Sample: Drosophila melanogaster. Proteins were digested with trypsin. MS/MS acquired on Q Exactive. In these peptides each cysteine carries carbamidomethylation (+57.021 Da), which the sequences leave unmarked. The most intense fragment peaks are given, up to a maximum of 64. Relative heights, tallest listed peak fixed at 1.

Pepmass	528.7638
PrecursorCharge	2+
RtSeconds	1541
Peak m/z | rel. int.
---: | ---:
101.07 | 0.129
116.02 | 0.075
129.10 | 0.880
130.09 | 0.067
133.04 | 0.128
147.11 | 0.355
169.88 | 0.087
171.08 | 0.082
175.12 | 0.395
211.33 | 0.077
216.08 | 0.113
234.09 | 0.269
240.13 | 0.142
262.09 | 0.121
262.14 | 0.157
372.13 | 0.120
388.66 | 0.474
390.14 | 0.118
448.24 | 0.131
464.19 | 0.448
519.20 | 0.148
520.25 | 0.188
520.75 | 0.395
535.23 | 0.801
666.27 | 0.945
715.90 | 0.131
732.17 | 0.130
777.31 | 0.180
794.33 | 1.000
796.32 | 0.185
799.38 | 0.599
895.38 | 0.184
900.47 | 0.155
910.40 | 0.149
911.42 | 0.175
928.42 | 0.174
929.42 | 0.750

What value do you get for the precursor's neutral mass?
Computed: 1055.513 Da. Method: (m/z − 1.00728) × 2.

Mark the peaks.
147.11 y1 +K; 262.14 y2 +D; 448.24 y4 +SV; 799.38 y7 +TSY; 928.42 y8 +E; 910.40 b8; 129.10 y1-H2O; 130.09 y1-NH3; 240.13 b2-H2O; 520.25 precursor-NH3++

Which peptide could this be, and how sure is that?
  KETSYSVDK [0.99]